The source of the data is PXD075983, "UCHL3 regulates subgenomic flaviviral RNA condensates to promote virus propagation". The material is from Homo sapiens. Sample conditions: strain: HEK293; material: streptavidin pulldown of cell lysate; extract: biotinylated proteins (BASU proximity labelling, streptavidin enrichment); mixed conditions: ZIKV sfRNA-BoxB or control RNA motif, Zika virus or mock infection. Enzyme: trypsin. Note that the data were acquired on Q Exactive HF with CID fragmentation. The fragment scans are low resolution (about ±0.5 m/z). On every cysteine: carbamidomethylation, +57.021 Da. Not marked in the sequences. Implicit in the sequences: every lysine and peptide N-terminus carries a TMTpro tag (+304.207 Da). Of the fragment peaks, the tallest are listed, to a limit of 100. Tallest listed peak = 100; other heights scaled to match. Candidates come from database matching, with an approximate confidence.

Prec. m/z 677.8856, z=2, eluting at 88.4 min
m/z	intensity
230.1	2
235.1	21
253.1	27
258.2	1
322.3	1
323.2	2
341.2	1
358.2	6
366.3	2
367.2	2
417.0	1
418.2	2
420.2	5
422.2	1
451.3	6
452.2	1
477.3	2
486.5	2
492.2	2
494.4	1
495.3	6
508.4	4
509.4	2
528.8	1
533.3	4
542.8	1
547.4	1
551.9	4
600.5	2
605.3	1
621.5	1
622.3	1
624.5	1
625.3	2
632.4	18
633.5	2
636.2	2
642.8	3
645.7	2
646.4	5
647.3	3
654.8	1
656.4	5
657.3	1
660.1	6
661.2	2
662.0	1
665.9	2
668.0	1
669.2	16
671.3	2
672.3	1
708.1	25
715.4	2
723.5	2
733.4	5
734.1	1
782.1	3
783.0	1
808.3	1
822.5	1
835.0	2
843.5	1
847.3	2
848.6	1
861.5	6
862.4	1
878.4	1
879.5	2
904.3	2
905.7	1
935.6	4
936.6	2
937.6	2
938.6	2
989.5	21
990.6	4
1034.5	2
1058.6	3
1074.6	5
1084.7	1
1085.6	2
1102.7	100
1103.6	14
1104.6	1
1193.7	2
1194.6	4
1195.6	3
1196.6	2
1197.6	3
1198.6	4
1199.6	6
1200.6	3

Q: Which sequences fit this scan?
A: {"DLVTQQLPH": "secure, 99%"}

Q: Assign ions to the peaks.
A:
ion	m/z
y2-H2O	235.1
y2	253.1
y3	366.3
b1	420.2
y4-NH3	477.3
b2	533.3
b3	632.4
b3 13C	633.5
precursor-H2O++	669.2
y6	723.5
b4	733.4
b5	861.5
b5 13C	862.4
y8	935.6
y8 13C	936.6
b6	989.5
b6 13C	990.6
b7	1102.7
b7 13C	1103.6
b8	1199.6
b8 13C	1200.6

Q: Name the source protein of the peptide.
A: Protein S100-A14 (S100A14, Q9HCY8), residues 48 to 56.